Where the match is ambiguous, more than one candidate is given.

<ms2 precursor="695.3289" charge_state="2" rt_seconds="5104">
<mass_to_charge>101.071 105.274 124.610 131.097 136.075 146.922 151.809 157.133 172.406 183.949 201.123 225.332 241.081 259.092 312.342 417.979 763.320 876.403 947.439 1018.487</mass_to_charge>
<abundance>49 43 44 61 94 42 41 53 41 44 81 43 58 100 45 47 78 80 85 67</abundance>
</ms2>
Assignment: EEIAAIEN(+0.98)GEASR
Estimated probability: 0.75
Other candidates: other (0.25)
Annotated peaks: 763.320 y7, 876.403 y8, 947.439 y9, 259.092 b2, 241.081 b2-H2O

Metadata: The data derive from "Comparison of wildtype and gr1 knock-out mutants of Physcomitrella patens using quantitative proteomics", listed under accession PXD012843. Sample species: Physcomitrium patens. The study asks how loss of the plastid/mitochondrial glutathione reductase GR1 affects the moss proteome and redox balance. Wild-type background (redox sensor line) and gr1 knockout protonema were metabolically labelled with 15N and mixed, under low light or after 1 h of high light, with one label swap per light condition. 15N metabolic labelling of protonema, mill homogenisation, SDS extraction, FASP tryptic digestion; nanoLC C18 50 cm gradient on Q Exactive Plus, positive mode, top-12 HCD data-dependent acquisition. Recorded for this sample: material: protonema; treatment: high light; time: 1 h; mixed genotypes: wild type background (plastid roGFP2 sensor line) and gr1 knockout. enzyme=trypsin. Fragmentation mode: HCD.